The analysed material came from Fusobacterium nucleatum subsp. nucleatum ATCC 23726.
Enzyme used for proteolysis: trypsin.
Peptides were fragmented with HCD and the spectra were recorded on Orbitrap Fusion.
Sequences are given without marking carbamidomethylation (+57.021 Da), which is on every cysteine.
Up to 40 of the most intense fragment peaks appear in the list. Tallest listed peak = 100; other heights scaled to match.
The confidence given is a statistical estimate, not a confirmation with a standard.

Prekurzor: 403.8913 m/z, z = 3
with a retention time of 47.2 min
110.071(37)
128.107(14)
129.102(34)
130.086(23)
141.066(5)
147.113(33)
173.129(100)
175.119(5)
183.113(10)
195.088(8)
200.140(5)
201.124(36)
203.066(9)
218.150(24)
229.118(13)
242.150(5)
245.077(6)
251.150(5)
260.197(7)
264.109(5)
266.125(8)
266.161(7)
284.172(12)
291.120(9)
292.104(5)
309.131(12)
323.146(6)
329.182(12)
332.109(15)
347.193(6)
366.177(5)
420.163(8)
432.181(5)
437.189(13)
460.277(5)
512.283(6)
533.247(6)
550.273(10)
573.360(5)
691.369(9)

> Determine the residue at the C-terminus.
Residue: lysine (K).

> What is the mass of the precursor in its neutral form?
1208.652 Da, from (m/z − 1.00728) × 3.

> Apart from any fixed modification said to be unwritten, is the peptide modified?
The answer is no.

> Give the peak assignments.
110.071: imm(H), 129.102: y1-H2O, 130.086: y1-NH3, 147.113: y1, 173.129: a2, 183.113: b2-H2O, 195.088: GH internal, 200.140: y2-H2O, 201.124: b2, 218.150: y2, 242.150: QL internal, 266.125: HQ internal, 309.131: NGH internal, 323.146: GHQ internal, 329.182: y3-H2O, 347.193: y3, 437.189: NGHQ internal, 460.277: y4, 573.360: y5

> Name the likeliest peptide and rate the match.
SINGHQLIEAK (prob. 0.99)